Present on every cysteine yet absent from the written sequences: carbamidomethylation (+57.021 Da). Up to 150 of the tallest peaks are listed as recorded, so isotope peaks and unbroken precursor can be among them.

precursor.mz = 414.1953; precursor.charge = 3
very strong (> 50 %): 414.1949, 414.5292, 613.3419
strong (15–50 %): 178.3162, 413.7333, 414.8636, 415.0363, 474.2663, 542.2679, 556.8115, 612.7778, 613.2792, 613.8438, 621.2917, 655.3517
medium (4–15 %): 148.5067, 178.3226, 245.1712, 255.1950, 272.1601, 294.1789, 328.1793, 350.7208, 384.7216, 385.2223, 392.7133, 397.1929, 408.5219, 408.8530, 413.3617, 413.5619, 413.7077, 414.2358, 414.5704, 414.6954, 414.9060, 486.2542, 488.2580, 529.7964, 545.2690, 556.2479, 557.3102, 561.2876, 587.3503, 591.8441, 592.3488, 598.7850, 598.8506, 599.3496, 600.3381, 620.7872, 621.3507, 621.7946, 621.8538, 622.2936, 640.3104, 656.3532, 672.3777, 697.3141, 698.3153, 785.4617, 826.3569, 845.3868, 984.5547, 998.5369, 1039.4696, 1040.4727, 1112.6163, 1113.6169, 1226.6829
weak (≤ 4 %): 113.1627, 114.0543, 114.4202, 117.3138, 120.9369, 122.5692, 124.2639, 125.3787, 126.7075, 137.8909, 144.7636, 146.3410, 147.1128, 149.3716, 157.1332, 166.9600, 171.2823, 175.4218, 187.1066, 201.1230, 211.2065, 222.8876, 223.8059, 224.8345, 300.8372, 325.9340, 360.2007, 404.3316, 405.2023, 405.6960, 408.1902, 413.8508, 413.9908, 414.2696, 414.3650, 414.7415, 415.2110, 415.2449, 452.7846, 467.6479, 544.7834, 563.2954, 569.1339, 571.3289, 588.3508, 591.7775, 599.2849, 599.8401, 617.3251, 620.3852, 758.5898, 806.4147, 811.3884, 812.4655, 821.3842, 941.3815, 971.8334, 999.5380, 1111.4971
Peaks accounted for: {"147.1128": "y1 +K", "561.2876": "y5", "545.2690": "z5", "845.3868": "z7 +NW", "1039.4696": "z9 +HG", "397.1929": "c4", "697.3141": "c6 +NW", "826.3569": "c7 +E", "941.3815": "c8 +D", "1111.4971": "c10 +IG", "556.2479": "c10++", "187.1066": "y2-NH3", "414.2358": "y4-H2O", "1040.4727": "z9+H", "408.1902": "p-H2O+++", "408.5219": "p-NH3+++", "414.1949": "p+++", "620.7872": "p++", "408.8530": "p-NH3+++ isotope", "698.3153": "c6 isotope"}
Likeliest peptide: QGHGNWEDIGK, near certain
Elemental formula: C53H77N17O18
Bonds covered: 6 of 10
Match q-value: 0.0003
Residues whose order the peaks leave open: Q1-G2, H3-G4, N5-W6, I9-G10

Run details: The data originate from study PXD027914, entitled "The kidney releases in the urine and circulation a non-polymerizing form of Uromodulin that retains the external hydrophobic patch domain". The study asks whether a non-polymerizing form of uromodulin that keeps the external hydrophobic patch (THP+EHP) exists in urine and serum. Uromodulin was immunoprecipitated from human urine (after removing polymerizing THP) or from serum and digested with trypsin or chymotrypsin to map its C terminus by LC-MS/MS with different fragmentation modes. Experimental condition: organism: Homo sapiens; method: Orbitrap Fusion Lumos, trypsin digest, EThcD. Digestion: trypsin. Fragmentation | EThcD.